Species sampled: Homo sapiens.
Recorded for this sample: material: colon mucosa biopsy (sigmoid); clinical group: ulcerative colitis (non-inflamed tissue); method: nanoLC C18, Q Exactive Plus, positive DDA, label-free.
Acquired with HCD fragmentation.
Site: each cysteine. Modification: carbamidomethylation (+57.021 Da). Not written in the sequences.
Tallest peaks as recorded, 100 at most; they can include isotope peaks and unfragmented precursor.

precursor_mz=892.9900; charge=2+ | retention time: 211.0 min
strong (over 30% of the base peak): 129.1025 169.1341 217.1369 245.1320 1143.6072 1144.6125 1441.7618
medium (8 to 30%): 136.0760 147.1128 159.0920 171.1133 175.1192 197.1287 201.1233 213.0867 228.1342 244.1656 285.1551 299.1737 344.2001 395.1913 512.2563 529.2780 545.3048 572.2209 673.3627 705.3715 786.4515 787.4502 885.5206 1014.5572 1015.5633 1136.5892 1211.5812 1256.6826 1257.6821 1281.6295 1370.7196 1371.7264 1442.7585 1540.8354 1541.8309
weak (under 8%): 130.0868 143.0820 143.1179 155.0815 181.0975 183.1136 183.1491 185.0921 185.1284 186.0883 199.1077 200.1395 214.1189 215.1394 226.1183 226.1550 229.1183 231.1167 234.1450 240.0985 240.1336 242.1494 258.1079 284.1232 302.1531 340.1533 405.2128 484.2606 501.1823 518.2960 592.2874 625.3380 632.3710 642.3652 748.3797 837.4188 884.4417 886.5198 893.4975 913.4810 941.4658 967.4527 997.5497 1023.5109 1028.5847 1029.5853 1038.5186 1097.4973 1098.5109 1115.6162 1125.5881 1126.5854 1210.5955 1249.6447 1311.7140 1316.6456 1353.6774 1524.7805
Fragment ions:
545.3048	y5
673.3627	y6
786.4515	y7
885.5206	y8
1014.5572	y9
1143.6072	y10
1256.6826	y11
1370.7196	y12
1441.7618	y13
1540.8354	y14
245.1320	b2
344.2001	b3
529.2780	b5
642.3652	b6
185.1284	y2-H2O
1125.5881	y10-H2O
1126.5854	y10-NH3
512.2563	b5-NH3
625.3380	b6-NH3
217.1369	a2
143.1179	internal VA-CO
171.1133	internal VA
186.0883	internal AN
200.1395	internal NI-CO
201.1233	internal EV-CO
228.1342	internal NI
229.1183	internal EV
231.1167	internal MV
240.0985	internal GEA-H2O
242.1494	internal LQ
258.1079	internal GEA
285.1551	internal VAN
299.1737	internal ANI
302.1531	internal MVA
787.4502	y7 13C
886.5198	y8 13C
1015.5633	y9 13C
1144.6125	y10 13C
1257.6821	y11 13C
1371.7264	y12 13C
1442.7585	y13 13C
1541.8309	y14 13C
Assignment: IMVANIEEVLQRGEAL [90%]
PTMs: none; Cleavages seen: 10 of 15; From protein: Vesicle-trafficking protein SEC22b (SEC22B, O75396); Protein positions: 148-163; Taxon: Homo sapiens